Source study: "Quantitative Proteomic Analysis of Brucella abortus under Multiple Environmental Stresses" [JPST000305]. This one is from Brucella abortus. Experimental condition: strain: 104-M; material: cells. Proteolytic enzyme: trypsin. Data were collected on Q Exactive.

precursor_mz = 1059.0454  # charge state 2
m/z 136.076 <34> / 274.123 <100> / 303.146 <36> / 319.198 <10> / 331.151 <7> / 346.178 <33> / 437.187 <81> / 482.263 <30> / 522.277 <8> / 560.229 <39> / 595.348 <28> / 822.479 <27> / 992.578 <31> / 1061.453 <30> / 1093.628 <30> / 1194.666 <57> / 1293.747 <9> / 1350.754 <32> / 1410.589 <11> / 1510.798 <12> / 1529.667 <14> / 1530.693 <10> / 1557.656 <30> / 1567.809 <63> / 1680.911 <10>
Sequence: IC[Carbamidomethyl]YIGC[Carbamidomethyl]GVTTGIGAVIYTAK
Estimated probability: 99%
Chemical formula: C94H153N23O28S2; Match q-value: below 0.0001; Source protein: S-(hydroxymethyl)glutathione dehydrogenase (BruAb1_0127, Q57FP2); Residues: 164-183; Protein's organism: Brucella abortus; Order not shown by the fragments: I1-C2, G11-I12, G13-V15, T18-K20
Annotated peaks: 136.08: Y immonium; 274.12: b2+; 319.20: y3+; 437.19: b3+; 482.26: y4+; 595.35: y5+; 822.48: y8+; 992.58: y10+; 1093.63: y11+; 1194.67: y12+; 1293.75: y13+; 1350.75: y14+; 1510.80: y15+; 1567.81: y16+; 1680.91: y17+